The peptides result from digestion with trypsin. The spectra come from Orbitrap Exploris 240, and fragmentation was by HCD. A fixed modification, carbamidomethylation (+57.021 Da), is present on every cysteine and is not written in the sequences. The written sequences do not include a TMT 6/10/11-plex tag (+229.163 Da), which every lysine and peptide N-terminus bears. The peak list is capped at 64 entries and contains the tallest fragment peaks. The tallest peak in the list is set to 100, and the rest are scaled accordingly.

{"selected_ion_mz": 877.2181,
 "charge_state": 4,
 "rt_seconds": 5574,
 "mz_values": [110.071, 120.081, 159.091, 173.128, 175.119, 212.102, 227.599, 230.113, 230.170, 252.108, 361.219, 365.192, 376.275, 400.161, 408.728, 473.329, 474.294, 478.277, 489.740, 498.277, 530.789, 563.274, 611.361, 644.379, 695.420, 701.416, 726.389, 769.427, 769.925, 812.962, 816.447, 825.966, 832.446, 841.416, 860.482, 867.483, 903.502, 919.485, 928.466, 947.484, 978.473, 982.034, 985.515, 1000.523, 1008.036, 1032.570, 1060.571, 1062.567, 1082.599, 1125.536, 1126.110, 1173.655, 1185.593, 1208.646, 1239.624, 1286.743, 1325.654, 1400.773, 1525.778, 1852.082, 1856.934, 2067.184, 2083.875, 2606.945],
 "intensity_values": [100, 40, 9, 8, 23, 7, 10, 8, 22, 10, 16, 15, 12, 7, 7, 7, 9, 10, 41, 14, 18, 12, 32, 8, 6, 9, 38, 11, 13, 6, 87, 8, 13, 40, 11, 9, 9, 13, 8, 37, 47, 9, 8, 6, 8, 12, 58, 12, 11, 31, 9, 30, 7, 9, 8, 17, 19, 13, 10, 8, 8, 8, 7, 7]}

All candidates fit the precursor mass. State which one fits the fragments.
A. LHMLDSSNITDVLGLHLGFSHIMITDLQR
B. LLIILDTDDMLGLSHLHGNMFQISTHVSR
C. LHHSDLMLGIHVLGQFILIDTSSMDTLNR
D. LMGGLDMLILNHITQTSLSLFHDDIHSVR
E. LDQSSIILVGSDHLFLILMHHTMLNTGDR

Candidate D: LMGGLDMLILNHITQTSLSLFHDDIHSVR. The b and y ion matches total 3 for A, 4 for B, 1 for C, 23 for D and 1 for E.

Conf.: near certain
What each peak is: 110.071 (immonium H), 120.081 (immonium F), 175.119 (y(1)), 212.102 (int. TQ-H2O), 230.113 (int. TQ), 230.170 (intact tag), 252.108 (int. NH), 361.219 (y(3)), 365.192 (int. LNH), 400.161 (int. FHD), 474.294 (b(2)), 478.277 (int. ILNH), 489.740 (y(8)²⁺), 498.277 (y(4)), 563.274 (y(9)²⁺), 611.361 (y(5)), 701.416 (b(5)), 726.389 (y(6)), 769.427 (b(12)²⁺), 769.925 (b(12)²⁺ M+1), 816.447 (b(6)), 825.966 (b(13)²⁺), 841.416 (y(7)), 867.483 (b(14)-H2O²⁺), 928.466 (y(16)²⁺), 947.484 (b(7)), 978.473 (y(8)), 982.034 (b(16)-H2O²⁺), 1032.570 (a(8)), 1060.571 (b(8)), 1125.536 (y(9)), 1126.110 (b(19)-NH3²⁺), 1173.655 (b(9)), 1286.743 (b(10)), 1325.654 (y(11)), 1400.773 (b(11)), 1525.778 (y(13))